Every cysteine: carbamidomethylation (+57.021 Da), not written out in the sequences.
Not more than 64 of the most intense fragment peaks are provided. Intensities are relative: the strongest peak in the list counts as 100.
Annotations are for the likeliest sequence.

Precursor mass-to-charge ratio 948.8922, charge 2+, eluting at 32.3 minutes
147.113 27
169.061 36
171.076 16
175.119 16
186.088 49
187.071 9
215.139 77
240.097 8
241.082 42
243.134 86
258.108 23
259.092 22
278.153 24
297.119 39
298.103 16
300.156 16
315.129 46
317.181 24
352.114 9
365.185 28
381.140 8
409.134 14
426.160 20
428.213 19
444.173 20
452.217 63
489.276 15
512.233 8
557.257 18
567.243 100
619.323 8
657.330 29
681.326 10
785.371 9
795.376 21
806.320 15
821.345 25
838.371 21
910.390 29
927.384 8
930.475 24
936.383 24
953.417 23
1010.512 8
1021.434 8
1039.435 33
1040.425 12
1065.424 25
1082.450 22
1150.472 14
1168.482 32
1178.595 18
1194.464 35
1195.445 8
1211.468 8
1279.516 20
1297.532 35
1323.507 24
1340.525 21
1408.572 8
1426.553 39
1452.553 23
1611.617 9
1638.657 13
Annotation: 147.113: y1, 278.153: y2, 365.185: y3, 452.217: y4, 567.243: y5, 838.371: y7, 1082.450: y9, 1340.525: y11, 243.134: b2, 300.156: b3, 428.213: b4, 557.257: b5, 821.345: y7-NH3, 1065.424: y9-NH3, 1194.464: y10-NH3, 1323.507: y11-NH3, 1452.553: y12-NH3, 215.139: a2, 169.061: internal-EG-H2O, 186.088: internal-GQ, 187.071: internal-EG, 240.097: internal-QE-H2O, 241.082: internal-EE-H2O, 258.108: internal-QE, 259.092: internal-EE, 297.119: internal-EGQ-H2O, 315.129: internal-EGQ, 444.173: internal-EGQE
Interpretation: LEGQEEEEDNR(+0.98)DSSMK, 85%; or LEGQEEEEDN(+0.98)RDSSMK, 15%
Mods: citrullination on R11 | Formula: C73H117N21O36S | Calculated mass: 1895.7691 Da | Precursor mass error: +0.4 ppm | Intensity explained: 61% | Source protein: Chromogranin-A (CHGA, P10645) | Protein positions: 358-373 | Taxon: Homo sapiens

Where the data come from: The sample was prepared from Homo sapiens. The sample: material: colon mucosa biopsy; clinical group: rheumatoid arthritis, gastrointestinal healthy; method: label-free LC-MS/MS, Q Exactive Plus, positive DDA. Protein cleavage by trypsin. MS2 fragmentation method: HCD.